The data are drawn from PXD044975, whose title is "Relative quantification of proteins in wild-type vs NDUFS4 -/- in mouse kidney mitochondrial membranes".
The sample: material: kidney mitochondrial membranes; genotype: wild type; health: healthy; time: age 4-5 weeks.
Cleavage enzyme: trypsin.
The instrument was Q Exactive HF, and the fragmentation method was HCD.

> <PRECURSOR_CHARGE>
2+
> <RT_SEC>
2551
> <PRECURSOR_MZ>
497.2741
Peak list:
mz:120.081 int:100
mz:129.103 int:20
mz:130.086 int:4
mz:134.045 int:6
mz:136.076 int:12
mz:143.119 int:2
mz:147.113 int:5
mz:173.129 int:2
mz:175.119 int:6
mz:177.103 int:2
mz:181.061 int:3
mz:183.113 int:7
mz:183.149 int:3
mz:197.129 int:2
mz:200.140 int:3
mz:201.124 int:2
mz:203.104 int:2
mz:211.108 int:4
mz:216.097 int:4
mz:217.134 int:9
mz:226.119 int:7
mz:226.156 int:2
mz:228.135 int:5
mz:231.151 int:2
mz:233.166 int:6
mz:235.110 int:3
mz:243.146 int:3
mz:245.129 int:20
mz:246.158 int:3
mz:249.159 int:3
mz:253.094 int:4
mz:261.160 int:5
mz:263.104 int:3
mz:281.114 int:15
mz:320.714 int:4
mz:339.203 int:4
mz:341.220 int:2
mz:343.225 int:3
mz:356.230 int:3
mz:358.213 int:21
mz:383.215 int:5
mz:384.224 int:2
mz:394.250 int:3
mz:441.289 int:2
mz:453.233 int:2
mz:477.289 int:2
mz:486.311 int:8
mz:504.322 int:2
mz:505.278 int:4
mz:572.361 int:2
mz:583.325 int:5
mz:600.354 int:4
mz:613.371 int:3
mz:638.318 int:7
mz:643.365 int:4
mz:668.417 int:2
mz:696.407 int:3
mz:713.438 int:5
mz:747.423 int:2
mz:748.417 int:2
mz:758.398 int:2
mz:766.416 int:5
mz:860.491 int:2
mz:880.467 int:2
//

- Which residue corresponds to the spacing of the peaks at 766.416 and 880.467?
  The spacing comes out at 114.051. That corresponds to asparagine (N), residue mass 114.043.

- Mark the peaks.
  y(1) +D = 134.05; y(2) +F = 281.11; y(5) +PFL = 638.32; y(6) +K = 766.42; y(7) +N = 880.47; b(2) +LN = 228.14; b(3) +K = 356.23; b(5) +PF = 600.35; b(6) +L = 713.44; y(2)-H2O = 263.10; b(2)-NH3 = 211.11; b(3)-NH3 = 339.20; b(5)-NH3 = 583.33; b(6)-NH3 = 696.41; a(2) = 200.14; a(5) = 572.36; int(PF-CO) = 217.13; int(KP) = 226.16; int(FL-CO) = 233.17; int(NK) = 243.15; int(PF) = 245.13; int(FL) = 261.16; int(PFL) = 358.21; int(KPFL) = 486.31; imm F = 120.08

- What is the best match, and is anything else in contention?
  LNKPFLFD (prob. 99%)

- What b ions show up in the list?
  b2, b3, b5 and b6.